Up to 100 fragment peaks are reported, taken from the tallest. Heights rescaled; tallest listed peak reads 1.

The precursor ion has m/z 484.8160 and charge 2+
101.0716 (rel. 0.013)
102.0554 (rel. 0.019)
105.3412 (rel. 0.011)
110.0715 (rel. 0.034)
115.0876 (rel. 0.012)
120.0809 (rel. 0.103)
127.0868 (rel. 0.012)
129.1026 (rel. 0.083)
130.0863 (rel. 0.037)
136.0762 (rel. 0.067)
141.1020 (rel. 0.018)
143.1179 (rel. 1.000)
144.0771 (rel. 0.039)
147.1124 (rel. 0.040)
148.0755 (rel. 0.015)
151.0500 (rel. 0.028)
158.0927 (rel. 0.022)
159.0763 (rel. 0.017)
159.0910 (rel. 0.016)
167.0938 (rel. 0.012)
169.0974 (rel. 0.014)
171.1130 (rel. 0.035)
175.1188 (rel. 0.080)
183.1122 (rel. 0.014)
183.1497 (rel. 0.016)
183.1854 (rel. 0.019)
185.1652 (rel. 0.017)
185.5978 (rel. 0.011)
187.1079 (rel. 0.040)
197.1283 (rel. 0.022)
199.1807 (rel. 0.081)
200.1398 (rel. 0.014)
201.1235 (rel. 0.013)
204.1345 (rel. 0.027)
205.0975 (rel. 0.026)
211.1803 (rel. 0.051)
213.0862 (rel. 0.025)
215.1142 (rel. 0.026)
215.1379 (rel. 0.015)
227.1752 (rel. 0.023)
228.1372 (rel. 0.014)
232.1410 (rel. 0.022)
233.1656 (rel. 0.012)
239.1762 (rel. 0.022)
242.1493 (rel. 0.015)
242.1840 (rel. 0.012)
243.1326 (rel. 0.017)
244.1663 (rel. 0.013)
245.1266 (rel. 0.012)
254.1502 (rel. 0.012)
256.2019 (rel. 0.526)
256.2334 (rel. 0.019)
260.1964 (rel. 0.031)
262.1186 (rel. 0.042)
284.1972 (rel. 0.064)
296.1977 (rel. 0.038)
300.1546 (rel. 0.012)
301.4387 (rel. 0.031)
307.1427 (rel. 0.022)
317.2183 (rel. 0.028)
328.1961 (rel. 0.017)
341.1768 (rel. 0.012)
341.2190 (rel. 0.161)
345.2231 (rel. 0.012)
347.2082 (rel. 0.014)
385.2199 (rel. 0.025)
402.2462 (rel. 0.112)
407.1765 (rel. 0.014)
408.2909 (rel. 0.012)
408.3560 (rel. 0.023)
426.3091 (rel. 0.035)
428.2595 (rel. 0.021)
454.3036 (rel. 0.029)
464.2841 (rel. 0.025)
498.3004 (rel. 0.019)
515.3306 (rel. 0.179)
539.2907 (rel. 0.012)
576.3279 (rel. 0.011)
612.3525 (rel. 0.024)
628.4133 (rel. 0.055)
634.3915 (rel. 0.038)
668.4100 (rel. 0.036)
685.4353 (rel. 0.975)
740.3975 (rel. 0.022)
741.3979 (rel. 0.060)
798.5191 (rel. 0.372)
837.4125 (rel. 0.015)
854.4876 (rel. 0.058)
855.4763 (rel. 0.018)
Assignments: [(143.1179, "a1"), (158.0927, "y1-NH3"), (171.1130, "b1"), (175.1188, "y1"), (199.1807, "internal-IL-CO"), (215.1142, "y2-NH3"), (227.1752, "internal-IL"), (232.1410, "y2"), (256.2019, "a2"), (284.1972, "b2"), (328.1961, "y3-NH3"), (341.2190, "b3"), (345.2231, "y3"), (385.2199, "y4-NH3"), (402.2462, "y4"), (426.3091, "a4"), (454.3036, "b4"), (498.3004, "y5-NH3"), (515.3306, "y5"), (628.4133, "y6"), (668.4100, "y7-NH3"), (685.4353, "y7"), (798.5191, "y8")]
Possible identities:
#1 (cam)-ILGILGLGR: high
Calculated mass: 967.6179 Da; Precursor mass error: -0.4 ppm; Intensity explained: 71%; Bonds covered: 8 of 8; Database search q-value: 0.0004; Protein match: D-3-phosphoglycerate dehydrogenase (PHGDH, F7A9G6); Protein positions: 154-162; Organism: Equus caballus; Measured neutral mass: 967.617 Da; Residues whose order the peaks leave open: none

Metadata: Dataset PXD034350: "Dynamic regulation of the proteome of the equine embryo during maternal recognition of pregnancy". Organism(s): Equus caballus. Recorded for this sample: material: embryo (conceptus). Digestion of the proteins employed trypsin. The measurements used Q Exactive HF as the mass spectrometer and HCD for fragmentation.